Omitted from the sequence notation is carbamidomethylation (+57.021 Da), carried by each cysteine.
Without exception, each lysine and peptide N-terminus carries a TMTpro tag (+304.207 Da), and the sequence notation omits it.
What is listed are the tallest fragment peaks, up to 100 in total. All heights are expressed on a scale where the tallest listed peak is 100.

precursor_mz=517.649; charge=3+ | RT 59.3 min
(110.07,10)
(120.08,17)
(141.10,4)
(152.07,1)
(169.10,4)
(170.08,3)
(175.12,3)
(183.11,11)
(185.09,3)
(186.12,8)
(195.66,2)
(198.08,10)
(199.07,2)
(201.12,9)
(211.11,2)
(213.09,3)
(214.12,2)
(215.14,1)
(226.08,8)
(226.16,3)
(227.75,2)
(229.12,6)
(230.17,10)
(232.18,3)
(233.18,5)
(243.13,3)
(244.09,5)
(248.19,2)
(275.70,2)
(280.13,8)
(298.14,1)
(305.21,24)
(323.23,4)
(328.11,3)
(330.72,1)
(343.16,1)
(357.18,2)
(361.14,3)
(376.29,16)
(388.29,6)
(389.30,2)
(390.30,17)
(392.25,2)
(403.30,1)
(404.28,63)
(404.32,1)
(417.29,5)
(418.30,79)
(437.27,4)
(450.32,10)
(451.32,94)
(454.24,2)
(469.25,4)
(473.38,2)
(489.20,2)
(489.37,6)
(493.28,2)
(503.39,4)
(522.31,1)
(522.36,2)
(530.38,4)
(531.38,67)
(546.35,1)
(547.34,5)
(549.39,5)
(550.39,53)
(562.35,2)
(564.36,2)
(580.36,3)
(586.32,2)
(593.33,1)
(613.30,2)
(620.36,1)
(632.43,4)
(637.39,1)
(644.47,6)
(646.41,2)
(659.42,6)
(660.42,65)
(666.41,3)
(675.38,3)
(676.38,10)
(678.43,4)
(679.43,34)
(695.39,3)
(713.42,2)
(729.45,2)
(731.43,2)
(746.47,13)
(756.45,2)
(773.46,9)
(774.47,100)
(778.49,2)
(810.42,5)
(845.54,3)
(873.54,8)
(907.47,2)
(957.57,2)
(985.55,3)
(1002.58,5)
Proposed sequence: LLLPDDEK
Probability: 0.99
Other contenders: none
Modified residues: only the fixed ones | Chemical formula: C58[13C]14H121N11[15N]4O21 | Monoisotopic mass: 1549.9213 Da | Intensity explained: 32% | Cleavages seen: 7 of 7 | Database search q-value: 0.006 | Source protein: Phosphatidylinositide phosphatase SAC2 (INPP5F, Q9Y2H2) | Residues: 609-616 | Organism: Homo sapiens | Precursor neutral mass: 1549.925 Da | Order not fixed by the main ion series: none
Fragment annotation: 226.16 [y1^2], 305.21 [intact tag], 328.11 [internal PDD], 390.30 [a1], 418.30 [b1], 451.32 [y1], 454.24 [y5^2], 503.39 [a2], 531.38 [b2], 562.35 [y2-18], 580.36 [y2], 644.47 [b3], 695.39 [y3], 810.42 [y4], 907.47 [y5]

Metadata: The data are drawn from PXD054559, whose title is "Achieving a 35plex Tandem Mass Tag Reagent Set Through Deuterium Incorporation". Derived from Homo sapiens. Recorded for this sample: material: cells. Cleavage enzyme: trypsin. Fragmentation mode: HCD.